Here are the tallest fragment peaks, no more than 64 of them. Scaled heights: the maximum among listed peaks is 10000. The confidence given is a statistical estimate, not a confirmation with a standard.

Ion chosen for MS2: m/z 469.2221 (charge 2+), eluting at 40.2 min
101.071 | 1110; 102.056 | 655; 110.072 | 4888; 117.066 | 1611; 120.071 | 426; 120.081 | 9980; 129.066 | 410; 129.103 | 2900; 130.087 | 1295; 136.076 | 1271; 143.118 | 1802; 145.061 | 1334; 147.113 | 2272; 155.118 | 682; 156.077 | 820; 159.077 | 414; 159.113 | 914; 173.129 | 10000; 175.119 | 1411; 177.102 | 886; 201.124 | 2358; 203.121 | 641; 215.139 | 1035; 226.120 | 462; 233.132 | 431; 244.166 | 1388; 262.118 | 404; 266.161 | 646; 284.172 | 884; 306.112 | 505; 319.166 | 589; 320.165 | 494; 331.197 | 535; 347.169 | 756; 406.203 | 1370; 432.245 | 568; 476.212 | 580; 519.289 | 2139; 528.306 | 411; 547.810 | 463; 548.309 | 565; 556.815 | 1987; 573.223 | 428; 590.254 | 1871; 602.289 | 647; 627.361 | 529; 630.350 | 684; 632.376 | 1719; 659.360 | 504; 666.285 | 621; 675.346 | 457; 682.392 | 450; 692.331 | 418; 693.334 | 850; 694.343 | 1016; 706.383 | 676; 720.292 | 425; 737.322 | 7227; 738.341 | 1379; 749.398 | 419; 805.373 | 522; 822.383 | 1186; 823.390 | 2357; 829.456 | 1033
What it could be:
1) TVFNEGDR (very strong, 98%)
Modified residues: none; Monoisotopic mass: 936.4301 Da; Precursor mass error: -0.5 ppm; Bonds covered: 5 of 7; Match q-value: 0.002; Precursor neutral mass: 936.430 Da; Residues whose order the peaks leave open: T1-V2, G6-D7
Fragment ions: 175.119 is y1; 347.169 is y3; 476.212 is y4; 590.254 is y5; 737.322 is y6; 201.124 is b2; 573.223 is y5-NH3; 720.292 is y6-NH3; 173.129 is a2; 102.056 is immonium E; 120.081 is immonium F

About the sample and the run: The digesting enzyme was trypsin. The fragmentation method was HCD.